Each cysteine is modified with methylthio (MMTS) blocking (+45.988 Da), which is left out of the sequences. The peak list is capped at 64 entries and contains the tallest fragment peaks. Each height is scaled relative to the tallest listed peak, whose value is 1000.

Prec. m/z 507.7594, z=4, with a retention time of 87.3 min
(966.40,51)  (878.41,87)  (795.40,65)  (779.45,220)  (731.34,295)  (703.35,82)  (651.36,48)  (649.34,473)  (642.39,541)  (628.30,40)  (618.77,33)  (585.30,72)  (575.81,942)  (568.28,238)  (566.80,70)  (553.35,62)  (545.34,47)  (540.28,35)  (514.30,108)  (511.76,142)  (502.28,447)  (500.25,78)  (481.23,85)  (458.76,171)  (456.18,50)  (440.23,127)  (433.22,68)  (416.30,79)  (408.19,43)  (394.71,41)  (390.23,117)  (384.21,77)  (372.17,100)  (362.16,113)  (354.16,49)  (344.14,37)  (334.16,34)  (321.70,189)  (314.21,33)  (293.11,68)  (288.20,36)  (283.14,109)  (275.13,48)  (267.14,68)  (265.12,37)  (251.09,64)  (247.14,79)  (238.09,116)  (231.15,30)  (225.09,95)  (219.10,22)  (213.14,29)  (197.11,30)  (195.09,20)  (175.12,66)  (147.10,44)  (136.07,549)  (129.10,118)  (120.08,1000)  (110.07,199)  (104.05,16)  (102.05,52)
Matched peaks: 102.05 [imm E] | 110.07 [imm H] | 120.08 [imm F] | 129.10 [y1-H2O] | 136.07 [imm Y] | 265.12 [YE-CO internal] | 275.13 [HH internal] | 293.11 [YE internal] | 321.70 [y5^2] | 344.14 [SHH-H2O internal] | 354.16 [FSH-H2O internal] | 362.16 [SHH internal] | 372.17 [FSH internal] | 384.21 [y9^3] | 390.23 [y6^2] | 416.30 [y3] | 456.18 [YEY internal] | 458.76 [y7^2] | 502.28 [y8^2] | 540.28 [a4] | 545.34 [y4] | 566.80 [y9-H2O^2] | 568.28 [b4] | 575.81 [y9^2] | 642.39 [y5] | 649.34 [y10^2] | 703.35 [a5] | 731.34 [b5] | 779.45 [y6] | 795.40 [y12^2] | 878.41 [b6]
Candidate sequences:
#1 KFYEYFFSHHPELRK: 0.99
PTMs: none; Chemical formula: C99H134N24O23; Theoretical neutral mass: 2027.0054 Da; Error: +1.5 ppm; Intensity explained: 78%; Cleavages seen: 10 of 14; Species: Heligmosomoides polygyrus

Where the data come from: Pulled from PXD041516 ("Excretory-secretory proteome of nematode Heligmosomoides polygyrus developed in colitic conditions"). The specimen is from Heligmosomoides polygyrus bakeri. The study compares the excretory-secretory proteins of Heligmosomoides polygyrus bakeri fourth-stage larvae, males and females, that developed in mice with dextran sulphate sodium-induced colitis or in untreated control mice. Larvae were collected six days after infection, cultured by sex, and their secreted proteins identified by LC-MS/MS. Experimental condition: material: excretory-secretory products; time: L4 stage (6 days post infection). Proteins were subjected to digestion with trypsin. For these measurements the instrument was LTQ Orbitrap Elite.